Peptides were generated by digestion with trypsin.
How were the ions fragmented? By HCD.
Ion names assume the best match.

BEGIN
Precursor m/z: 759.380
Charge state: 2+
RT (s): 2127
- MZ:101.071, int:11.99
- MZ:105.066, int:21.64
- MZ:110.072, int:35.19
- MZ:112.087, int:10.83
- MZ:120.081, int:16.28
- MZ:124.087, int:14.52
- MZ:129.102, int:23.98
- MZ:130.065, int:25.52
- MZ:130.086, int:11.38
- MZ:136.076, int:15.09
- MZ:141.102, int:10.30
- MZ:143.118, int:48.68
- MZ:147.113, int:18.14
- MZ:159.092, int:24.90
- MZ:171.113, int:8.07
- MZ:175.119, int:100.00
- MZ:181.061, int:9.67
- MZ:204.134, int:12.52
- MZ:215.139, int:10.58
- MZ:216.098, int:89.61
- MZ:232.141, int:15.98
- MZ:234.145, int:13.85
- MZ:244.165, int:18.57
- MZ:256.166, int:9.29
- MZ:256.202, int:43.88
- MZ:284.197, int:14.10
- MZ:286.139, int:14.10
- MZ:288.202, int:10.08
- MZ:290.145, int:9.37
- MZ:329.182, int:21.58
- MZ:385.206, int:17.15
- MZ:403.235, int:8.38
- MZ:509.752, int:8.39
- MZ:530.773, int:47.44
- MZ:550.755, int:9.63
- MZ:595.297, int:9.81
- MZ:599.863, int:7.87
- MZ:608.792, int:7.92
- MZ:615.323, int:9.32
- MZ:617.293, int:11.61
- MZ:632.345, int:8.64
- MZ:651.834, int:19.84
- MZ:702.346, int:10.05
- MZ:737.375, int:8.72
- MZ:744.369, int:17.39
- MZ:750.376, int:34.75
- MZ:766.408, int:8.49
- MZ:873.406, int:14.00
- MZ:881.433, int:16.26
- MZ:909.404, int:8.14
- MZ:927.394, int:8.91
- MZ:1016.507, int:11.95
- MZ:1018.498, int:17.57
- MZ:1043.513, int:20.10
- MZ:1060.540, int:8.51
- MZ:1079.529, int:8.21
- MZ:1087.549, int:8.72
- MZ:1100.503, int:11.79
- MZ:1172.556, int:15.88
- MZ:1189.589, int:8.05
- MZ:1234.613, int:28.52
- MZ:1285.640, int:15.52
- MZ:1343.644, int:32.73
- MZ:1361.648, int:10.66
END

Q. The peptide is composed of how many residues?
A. It contains 13 residues.

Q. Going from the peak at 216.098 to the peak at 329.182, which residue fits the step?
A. gap=113.084; residue=leucine or isoleucine (L/I); residue mass=113.084

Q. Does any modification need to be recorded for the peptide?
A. No, nothing to report.

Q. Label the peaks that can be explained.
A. 175.12 (y1 +R), 290.15 (y2 +D), 632.35 (y5 +SVR), 1060.54 (y9), 530.77 (y9 2+), 1189.59 (y10 +E), 595.30 (y10 2+), 651.83 (y11 2+ +L), 216.10 (b2 +SQ), 329.18 (b3 +L), 1343.64 (b12), 615.32 (y5-NH3), 744.37 (y6-NH3), 873.41 (y7-NH3), 1043.51 (y9-NH3), 1172.56 (y10-NH3), 1285.64 (y11-NH3), 750.38 (precursor-H2O 2+), 101.07 (imm Q), 112.09 (imm R-NH3)

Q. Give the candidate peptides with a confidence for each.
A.
#1 SQLEGLEESVRDR: 0.99
Apparently also in the isolation window: IGITNHDEYSLVR (2+), giving 171.11 (b2), 284.20 (b3), 766.41 (y6), 881.43 (y7), 1018.50 (y8)